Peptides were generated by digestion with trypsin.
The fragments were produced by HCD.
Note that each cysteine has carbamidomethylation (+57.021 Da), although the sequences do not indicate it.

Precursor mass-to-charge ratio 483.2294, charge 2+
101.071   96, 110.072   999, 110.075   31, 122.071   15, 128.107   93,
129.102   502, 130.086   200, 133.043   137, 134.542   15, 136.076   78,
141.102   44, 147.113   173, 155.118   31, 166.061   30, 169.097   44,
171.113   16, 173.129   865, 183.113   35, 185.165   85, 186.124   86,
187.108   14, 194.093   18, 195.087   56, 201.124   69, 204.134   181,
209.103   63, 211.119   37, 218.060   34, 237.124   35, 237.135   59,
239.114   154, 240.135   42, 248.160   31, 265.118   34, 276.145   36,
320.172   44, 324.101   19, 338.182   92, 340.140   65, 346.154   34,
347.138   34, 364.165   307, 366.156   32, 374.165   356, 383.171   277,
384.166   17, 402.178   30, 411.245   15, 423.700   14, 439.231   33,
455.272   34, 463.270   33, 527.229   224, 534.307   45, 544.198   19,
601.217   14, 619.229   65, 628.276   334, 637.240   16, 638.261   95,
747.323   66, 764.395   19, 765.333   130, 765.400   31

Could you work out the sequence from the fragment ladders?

Given a precursor m/z of 483.2294 and a charge of 2+, the neutral mass equals 964.444 Da.

Start at 19.018 (water plus a proton) and follow the y series from the C-terminus:
y1 147.113: +128.095 = K
y2 204.134: +57.021 = G
y3 364.165: +160.031 = C(+57.02)
y4 527.229: +163.064 = Y
y5 628.276: +101.047 = T
y6 765.333: +137.057 = H
Taking the last y ion from MH+ leaves 200.12 = a gap (could be L/I + S, or T + V, in either order)

Series: b; read from: N-terminus; start: a proton (1.007):
b2 201.124: +200.117 = a gap (could be L/I + S, or T + V, in either order)
b3 338.182: +137.058 = H
b4 439.231: +101.049 = T

What the steps support is [200.117 Da]HTYCGK; they leave the rest open.

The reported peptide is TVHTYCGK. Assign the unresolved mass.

200.117: TV, 200.116 by calculation
The whole peptide comes to 964.444 Da, against 964.444 measured.

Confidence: confident, 99%
Peaks accounted for: 147.113 y1; 204.134 y2; 364.165 y3; 527.229 y4; 628.276 y5; 765.333 y6; 383.171 y6++; 201.124 b2; 338.182 b3; 439.231 b4; 129.102 y1-H2O; 130.086 y1-NH3; 186.124 y2-H2O; 187.108 y2-NH3; 346.154 y3-H2O; 347.138 y3-NH3; 747.323 y6-H2O; 374.165 y6-H2O++; 423.700 y7-H2O++; 183.113 b2-H2O; 320.172 b3-H2O; 173.129 a2; 211.119 internal HT-CO; 218.060 internal CG; 237.124 internal TY-CO; 237.135 internal VH; 239.114 internal HT; 265.118 internal TY; 324.101 internal YC; 384.166 internal HTY-H2O; 402.178 internal HTY; 110.072 imm(H); 133.043 imm(C(cam)); 136.076 imm(Y)